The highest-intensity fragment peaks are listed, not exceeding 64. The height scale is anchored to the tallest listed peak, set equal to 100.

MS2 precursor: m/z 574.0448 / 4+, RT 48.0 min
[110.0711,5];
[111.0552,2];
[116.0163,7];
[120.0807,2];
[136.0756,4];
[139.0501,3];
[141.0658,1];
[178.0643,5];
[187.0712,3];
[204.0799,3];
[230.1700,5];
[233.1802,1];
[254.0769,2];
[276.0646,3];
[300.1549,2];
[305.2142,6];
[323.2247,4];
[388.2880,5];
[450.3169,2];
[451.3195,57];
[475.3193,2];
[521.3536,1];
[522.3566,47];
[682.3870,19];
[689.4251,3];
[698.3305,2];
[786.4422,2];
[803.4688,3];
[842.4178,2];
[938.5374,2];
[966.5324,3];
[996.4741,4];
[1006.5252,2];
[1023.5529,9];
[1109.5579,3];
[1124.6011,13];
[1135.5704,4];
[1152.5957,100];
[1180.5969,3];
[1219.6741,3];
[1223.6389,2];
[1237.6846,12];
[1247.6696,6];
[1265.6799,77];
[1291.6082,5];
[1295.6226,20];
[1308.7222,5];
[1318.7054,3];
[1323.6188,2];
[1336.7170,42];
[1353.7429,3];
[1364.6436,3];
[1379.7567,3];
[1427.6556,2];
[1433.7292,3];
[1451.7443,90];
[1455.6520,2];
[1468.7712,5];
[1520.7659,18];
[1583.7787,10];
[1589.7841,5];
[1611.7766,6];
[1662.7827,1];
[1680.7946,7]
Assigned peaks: imm(Y) at 136.0756, internal GE at 187.0712, internal DC(cam) at 276.0646, internal GEL at 300.1549, intact tag at 305.2142, y1 at 451.3195, y2 at 522.3566, y3 at 682.3870, b3 at 689.4251, b4-NH3 at 786.4422, b4 at 803.4688, y4 at 842.4178, a5 at 938.5374, b5 at 966.5324, b6-NH3 at 1006.5252, b6 at 1023.5529, a7 at 1124.6011, b7-NH3 at 1135.5704, b7 at 1152.5957, a8 at 1237.6846, b8-H2O at 1247.6696, b8 at 1265.6799, a9 at 1308.7222, b9-H2O at 1318.7054, b9 at 1336.7170, b10-H2O at 1433.7292, b10 at 1451.7443, a11 at 1583.7787, b11 at 1611.7766
Proposed sequence: (tmtpro)-LRDNYGELADC(cam)C(cam)AK(tmtpro)
Match probability: 99%
Alternative assignments: -
Modified residues: a TMTpro tag on the N-terminus, carbamidomethylation on C11, carbamidomethylation on C12 and a TMTpro tag on K14
Elemental formula: C84[13C]14H159N23[15N]4O31S2
Calculated mass: 2292.1488 Da
Mass error: +0.6 ppm
Cleavages seen: 11 of 13
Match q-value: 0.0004
Residues whose order the peaks leave open: L1-D3

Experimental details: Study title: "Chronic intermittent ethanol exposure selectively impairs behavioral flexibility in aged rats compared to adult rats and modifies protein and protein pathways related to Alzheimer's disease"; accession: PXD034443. This one is from Rattus norvegicus. Conditions of this sample: material: hippocampus; time: young adult (8 weeks old at start); tmt mix: ethanol gavage and water gavage rats; fraction: 23. Protease used: trypsin. Instrument of acquisition: Q Exactive HF.